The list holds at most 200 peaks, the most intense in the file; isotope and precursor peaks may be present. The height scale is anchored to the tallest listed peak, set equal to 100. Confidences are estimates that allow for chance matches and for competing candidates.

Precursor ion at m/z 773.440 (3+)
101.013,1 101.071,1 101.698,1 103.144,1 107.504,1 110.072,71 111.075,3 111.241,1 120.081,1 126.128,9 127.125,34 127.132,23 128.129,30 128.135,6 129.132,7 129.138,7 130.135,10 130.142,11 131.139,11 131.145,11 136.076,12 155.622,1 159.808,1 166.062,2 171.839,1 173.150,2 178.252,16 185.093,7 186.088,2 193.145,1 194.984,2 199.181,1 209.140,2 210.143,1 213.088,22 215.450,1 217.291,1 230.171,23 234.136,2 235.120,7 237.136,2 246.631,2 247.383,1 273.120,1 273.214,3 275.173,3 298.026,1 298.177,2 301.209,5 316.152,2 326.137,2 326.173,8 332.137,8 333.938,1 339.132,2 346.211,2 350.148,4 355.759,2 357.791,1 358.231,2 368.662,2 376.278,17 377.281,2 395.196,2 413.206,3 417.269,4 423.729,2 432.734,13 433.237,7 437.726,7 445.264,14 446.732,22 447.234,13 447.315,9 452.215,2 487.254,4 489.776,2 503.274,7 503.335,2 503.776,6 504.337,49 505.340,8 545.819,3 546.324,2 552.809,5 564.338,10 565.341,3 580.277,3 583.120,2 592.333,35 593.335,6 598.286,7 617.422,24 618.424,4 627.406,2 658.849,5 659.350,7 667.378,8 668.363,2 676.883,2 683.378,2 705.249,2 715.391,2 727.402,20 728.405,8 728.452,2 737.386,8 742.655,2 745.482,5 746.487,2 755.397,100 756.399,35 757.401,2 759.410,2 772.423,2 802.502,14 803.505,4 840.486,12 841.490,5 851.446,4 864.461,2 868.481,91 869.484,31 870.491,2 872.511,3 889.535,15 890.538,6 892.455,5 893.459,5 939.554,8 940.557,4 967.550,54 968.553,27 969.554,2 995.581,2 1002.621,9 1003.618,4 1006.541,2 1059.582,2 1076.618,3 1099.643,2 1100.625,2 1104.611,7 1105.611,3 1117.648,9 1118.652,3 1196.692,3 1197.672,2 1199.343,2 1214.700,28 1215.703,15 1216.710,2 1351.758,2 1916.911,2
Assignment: (tmt)-AGSFYLVHPDLSGQIGAK(tmt) [0.99]
Modified residues: a TMT 6/10/11-plex tag on the N-terminus and a TMT 6/10/11-plex tag on K18 | Monoisotopic mass: 2317.2836 Da | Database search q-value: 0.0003 | Taxon: Desulfitobacterium hafniense | Precursor neutral mass: 2317.298 Da | Peptide ends: one end was not made by the enzyme | Order not fixed by the main ion series: none
Peak annotations: 376.278 y1; 447.315 y2; 504.337 y3; 617.422 y4; 745.482 y5; 802.502 y6; 889.535 y7; 1002.621 y8; 1117.648 y9; 1214.700 y10; 1351.758 y11; 301.209 b1; 358.231 b2; 445.264 b3; 592.333 b4; 755.397 b5; 868.481 b6; 967.550 b7; 1104.611 b8; 552.809 b8^2; 658.849 b10^2; 715.391 b11^2; 851.446 b14^2; 728.452 y5-NH3; 872.511 y7-NH3; 1099.643 y9-H2O; 1100.625 y9-NH3; 1196.692 y10-H2O; 1197.672 y10-NH3; 667.378 y11-H2O^2; 737.386 b5-H2O; 273.214 a1; 417.269 a3; 564.338 a4; 727.402 a5; 840.486 a6; 939.554 a7; 1076.618 a8; 185.093 internal PD-CO; 186.088 internal GQ; 209.140 internal VH-CO; 213.088 internal PD; 235.120 internal HP; 237.136 internal VH; 273.120 internal SGQ; 316.152 internal DLS; 326.173 internal PDL; 350.148 internal HPD; 413.206 internal PDLS; 598.286 internal PDLSGQ; 101.071 imm(Q); 110.072 imm(H); 120.081 imm(F); 136.076 imm(Y); 230.171 tag ion; 126.128 reporter; 127.125 reporter; 127.132 reporter; 128.129 reporter; 128.135 reporter; 129.132 reporter; 129.138 reporter; 130.135 reporter; 130.142 reporter; 131.139 reporter; 131.145 reporter; 111.075 imm(H) 13C; 377.281 y1 13C; 505.340 y3 13C; 565.341 a4 13C; 593.335 b4 13C; 618.424 y4 13C; 659.350 b10^2 13C; 728.405 a5 13C; 746.487 y5 13C; 756.399 b5 13C; 757.401 b5 13C2; 803.505 y6 13C; 841.490 a6 13C; 869.484 b6 13C; 870.491 b6 13C2; 890.538 y7 13C; 940.557 a7 13C; 968.553 b7 13C; 969.554 b7 13C2; 1003.618 y8 13C; 1105.611 b8 13C; 1118.652 y9 13C; 1215.703 y10 13C; 1216.710 y10 13C2

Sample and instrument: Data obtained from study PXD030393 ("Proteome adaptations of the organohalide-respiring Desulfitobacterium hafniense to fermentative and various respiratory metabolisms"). Source organism: Desulfitobacterium hafniense DCB-2. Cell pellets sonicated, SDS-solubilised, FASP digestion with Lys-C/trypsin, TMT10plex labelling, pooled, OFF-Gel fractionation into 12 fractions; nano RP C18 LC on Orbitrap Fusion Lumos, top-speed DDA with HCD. Recorded for this sample: strain: DCB-2; material: cells; extract: OFF-Gel peptide fraction; fraction: 09. Digestion enzyme: trypsin. Mass spectrometer Orbitrap Fusion Lumos, fragmentation HCD.